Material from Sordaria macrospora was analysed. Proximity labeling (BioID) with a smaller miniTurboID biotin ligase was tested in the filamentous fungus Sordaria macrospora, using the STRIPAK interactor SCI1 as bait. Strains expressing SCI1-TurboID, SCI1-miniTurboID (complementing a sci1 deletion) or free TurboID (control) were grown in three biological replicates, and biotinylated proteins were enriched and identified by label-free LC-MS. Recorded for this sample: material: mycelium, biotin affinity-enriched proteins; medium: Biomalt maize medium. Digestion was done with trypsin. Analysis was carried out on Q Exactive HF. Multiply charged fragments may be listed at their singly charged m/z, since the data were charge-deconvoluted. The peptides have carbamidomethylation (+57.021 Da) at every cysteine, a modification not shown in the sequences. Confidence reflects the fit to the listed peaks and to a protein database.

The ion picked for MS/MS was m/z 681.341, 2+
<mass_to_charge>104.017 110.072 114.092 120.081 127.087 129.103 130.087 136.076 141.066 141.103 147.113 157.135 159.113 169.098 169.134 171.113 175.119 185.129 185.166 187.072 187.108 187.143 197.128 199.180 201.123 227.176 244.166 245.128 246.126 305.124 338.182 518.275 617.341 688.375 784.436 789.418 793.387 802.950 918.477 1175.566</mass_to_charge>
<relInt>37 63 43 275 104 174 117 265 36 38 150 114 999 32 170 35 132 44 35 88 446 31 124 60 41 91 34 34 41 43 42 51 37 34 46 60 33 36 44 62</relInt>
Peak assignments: [(147.113, "y1 +K"), (518.275, "y4 +NWA"), (617.341, "y5 +V"), (688.375, "y6 +A"), (789.418, "y7 +T"), (918.477, "y8 +E"), (1175.566, "y11 +ADA"), (187.108, "b2 +SV"), (129.103, "y1-H2O"), (130.087, "y1-NH3"), (201.123, "y2-NH3"), (169.098, "b2-H2O"), (159.113, "a2"), (171.113, "int(VA)"), (187.072, "int(AD)")]
Sequence: SVADAETAVNWAK [0.99]
PTMs: none
Chemical formula: C59H92N16O21
Backbone bonds with an ion: 7 of 12
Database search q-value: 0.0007
Measured neutral mass: 1360.667 Da
Termini: one end was not made by the enzyme
Order not shown by the fragments: S1-V2, A3-A5, N10-A12